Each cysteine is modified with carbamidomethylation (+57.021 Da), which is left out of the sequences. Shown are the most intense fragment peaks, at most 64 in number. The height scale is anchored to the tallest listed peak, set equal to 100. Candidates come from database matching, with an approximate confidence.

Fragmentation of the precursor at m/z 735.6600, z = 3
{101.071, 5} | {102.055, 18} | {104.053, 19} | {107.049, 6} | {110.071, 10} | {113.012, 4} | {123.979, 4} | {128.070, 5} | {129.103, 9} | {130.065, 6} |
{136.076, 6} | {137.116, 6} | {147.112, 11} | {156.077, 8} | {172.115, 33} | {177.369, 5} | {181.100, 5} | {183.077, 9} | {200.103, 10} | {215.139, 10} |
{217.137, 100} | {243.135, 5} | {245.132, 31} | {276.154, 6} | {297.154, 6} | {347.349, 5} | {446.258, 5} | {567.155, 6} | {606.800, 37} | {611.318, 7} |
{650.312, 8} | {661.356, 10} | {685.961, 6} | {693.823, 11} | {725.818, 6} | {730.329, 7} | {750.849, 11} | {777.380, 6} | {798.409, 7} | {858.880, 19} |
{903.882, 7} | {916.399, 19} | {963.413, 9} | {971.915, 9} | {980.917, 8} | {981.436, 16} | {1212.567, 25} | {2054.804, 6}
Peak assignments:
m/z 147.11: y1+
m/z 276.15: y2+
m/z 446.26: y4+
m/z 661.36: y6+
m/z 798.41: y7+
m/z 1212.57: y11+
m/z 606.80: y11++
m/z 650.31: y12++
m/z 693.82: y13++
m/z 750.85: y14++
m/z 858.88: y16++
m/z 916.40: y17++
m/z 980.92: y18++
m/z 245.13: b2+
m/z 129.10: y1-H2O+
m/z 971.92: y18-H2O++
m/z 217.14: a2+
m/z 215.14: int. LE-CO
m/z 243.14: int. LE
m/z 101.07: immonium Q
m/z 102.06: immonium E
m/z 104.05: immonium M
m/z 110.07: immonium H
Likeliest peptide: MLEN[Deamidated]TDNSSPSTEHSQGLEK, 98%
Precursor mass error: +1.9 ppm | Share of listed intensity explained: 67% | From protein: Zinc finger CCCH-type antiviral protein 1-like (ZC3HAV1L, Q96H79) | Location: 249-268 | Taxon: Homo sapiens | Neutral mass: 2203.958 Da | Order taken from the database: M1-L2, T5-D6, P10-E13, S15-Q16, G17-L18

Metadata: Sample from Homo sapiens. Recorded for this sample: material: prostate tissue, FFPE radical prostatectomy; method: Super-SILAC spike-in standard, Q Exactive; extract: whole cell protein extract, FASP digest, SAX fractionation. Peptides were generated by digestion with trypsin. The experiment used HCD for fragmentation.